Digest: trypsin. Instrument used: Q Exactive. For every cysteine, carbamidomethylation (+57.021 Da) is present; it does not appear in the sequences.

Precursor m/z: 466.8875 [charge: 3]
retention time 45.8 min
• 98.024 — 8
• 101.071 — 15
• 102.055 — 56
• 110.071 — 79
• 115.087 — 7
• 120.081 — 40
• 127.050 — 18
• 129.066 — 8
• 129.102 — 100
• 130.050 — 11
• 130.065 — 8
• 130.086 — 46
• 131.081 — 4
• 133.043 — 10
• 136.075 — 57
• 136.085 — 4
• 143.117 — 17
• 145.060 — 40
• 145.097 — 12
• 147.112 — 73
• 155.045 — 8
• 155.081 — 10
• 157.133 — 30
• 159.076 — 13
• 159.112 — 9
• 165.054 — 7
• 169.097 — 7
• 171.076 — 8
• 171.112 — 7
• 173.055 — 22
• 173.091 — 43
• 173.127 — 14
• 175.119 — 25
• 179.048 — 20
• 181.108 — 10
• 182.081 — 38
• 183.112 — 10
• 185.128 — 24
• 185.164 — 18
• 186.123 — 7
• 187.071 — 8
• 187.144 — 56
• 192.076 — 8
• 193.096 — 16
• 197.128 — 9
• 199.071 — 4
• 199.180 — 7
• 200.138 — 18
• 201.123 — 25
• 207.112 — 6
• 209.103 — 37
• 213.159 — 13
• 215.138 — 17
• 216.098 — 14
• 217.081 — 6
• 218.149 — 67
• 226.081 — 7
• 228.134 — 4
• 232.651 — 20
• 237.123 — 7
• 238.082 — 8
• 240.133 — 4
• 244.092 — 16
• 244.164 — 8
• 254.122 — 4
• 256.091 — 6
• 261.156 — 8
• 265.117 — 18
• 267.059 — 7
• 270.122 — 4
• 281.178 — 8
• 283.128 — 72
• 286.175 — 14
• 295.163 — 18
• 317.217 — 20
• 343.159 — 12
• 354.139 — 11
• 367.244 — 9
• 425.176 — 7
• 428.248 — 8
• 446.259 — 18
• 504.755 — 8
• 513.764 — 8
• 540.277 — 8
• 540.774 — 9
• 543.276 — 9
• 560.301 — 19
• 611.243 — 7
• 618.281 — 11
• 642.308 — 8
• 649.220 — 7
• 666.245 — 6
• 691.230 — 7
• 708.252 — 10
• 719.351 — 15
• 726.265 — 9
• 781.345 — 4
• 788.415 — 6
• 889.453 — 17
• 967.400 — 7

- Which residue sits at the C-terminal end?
  It is lysine (K).

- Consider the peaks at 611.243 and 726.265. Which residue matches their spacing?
  The match is aspartate (D): gap 115.022, residue mass 115.027.

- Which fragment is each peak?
  immonium E (102.055), immonium H (110.071), y1-H2O (129.102), y1-NH3 (130.086), a2 (145.060), y1 (147.112), b2-H2O (155.045), y3 2+ (159.112), b2 (173.055), y2-H2O (200.138), y2-NH3 (201.123), y2 (218.149), y3 (317.217), int(DLN) (343.159), int(HTD) (354.139), int(AHTD) (425.176), y4-H2O (428.248), y4 (446.259), y9-H2O 2+ (504.755), y9 2+ (513.764), y10-H2O 2+ (540.277), y10-NH3 2+ (540.774), y5-NH3 (543.276), y5 (560.301), b6 (611.243), y12 2+ (642.308), b7-H2O (708.252), b7 (726.265), y7 (788.415), y8 (889.453)

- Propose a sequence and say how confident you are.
  DGEAHTDLNEVAK (confidence 0.99)

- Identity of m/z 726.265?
  That's b7 at m/z 726.265, in other words the first 7 residues (DGEAHTD), charge 1+.

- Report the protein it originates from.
  Apoptosis-inducing factor 1, mitochondrial (aifm1, A0A8M2BCB6), residues 729 to 741.

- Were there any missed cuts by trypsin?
  Missed cleavages: none.

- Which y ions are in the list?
  y1, y2, y3, y4, y5, y7, y8, y9 and y12.